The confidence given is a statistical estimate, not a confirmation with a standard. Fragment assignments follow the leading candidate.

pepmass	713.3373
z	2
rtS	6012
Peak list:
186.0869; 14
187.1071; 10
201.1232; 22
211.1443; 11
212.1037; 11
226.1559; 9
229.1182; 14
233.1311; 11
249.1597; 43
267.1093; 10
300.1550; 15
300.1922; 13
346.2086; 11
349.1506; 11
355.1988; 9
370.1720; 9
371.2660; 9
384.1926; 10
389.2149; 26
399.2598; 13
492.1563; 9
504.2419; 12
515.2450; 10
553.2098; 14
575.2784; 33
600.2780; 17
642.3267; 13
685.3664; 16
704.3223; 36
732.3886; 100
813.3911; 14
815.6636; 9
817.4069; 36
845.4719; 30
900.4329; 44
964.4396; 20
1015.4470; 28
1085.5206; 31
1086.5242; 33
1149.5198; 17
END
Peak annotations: {"y3 +VDR": 389.2149, "y4 +D": 504.2419, "y5 +A": 575.2784, "y6 +E": 704.3223, "y7 +I": 817.4069, "y8 +M(+15.99)": 964.4396, "y10 +GQ": 1149.5198, "y10-64": 1085.5206, "a2": 249.1597, "internal YGQ": 349.1506, "y10-64 isotope": 1086.5242}
Rank 1: LYGQM(+15.99)IEADVDR [0.99]
Modified residues: oxidation on M5
Formula: C60H96N16O22S
Monoisotopic mass: 1424.6606 Da
Error: -0.4 ppm
Intensity explained: 37%
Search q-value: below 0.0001
Protein match: 3-dehydroquinate synthase (aroB, Q8KCK9)
Residues: 78-89

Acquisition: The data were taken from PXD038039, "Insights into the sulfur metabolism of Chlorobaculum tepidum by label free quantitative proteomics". Sample: Chlorobaculum tepidum TLS. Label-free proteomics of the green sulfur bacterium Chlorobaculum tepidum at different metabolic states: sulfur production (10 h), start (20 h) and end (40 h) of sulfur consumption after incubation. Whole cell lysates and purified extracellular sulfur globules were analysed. Sample details: material: whole cell lysate; time: 40 hours post incubation. Enzyme used for proteolysis: trypsin. Dissociation method: HCD.